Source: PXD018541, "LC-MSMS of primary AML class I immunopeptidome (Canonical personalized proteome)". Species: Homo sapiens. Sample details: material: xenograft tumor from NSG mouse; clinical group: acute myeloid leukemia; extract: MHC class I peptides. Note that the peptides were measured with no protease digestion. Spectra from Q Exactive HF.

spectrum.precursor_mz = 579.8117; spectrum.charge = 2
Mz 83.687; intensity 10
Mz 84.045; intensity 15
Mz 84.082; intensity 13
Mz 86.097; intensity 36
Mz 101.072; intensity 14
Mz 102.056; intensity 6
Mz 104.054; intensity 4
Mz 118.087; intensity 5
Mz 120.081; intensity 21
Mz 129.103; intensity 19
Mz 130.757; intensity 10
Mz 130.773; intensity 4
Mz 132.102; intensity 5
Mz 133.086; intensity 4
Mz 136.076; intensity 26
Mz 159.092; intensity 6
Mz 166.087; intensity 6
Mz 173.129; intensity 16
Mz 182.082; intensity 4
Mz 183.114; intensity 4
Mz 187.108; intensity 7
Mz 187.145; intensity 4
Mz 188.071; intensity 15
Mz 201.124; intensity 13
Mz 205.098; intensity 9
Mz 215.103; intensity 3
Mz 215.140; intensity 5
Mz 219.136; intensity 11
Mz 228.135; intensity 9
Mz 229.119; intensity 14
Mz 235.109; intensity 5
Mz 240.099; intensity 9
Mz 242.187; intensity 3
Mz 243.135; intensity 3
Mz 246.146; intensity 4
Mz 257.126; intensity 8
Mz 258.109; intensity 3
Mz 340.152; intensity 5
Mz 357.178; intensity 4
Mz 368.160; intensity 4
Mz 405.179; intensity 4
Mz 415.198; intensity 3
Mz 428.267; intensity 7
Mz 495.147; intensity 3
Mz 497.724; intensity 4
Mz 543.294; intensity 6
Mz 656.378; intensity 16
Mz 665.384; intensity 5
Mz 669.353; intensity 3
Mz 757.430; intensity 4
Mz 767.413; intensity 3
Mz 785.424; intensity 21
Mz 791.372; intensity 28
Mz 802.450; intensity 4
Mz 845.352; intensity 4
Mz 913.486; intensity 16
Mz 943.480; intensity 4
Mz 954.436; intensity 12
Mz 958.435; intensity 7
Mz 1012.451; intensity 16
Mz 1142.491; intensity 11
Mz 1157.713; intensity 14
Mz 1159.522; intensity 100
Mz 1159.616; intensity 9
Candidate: KLWDLEQQV
Posterior probability: 99%
Alternative assignments: none found
Molecular formula: C53H83N13O16
Calculated monoisotopic mass: 1157.6081 Da
Intensity explained: 31%
Bonds covered: 7 of 8
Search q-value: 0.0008
Taxon: Homo sapiens
Fragment ions: imm. E-H2O at 84.045; imm. K-NH3 at 84.082; imm. L/I at 86.097; imm. Q at 101.072; imm. E at 102.056; y1 at 118.087; imm. W at 159.092; y2-H2O at 228.135; y2-NH3 at 229.119; b2 at 242.187; y2 at 246.146; y3-NH3 at 357.178; internal LWD at 415.198; b3 at 428.267; b4 at 543.294; b5 at 656.378; a6 at 757.430; b6-H2O at 767.413; b6 at 785.424; b7 at 913.486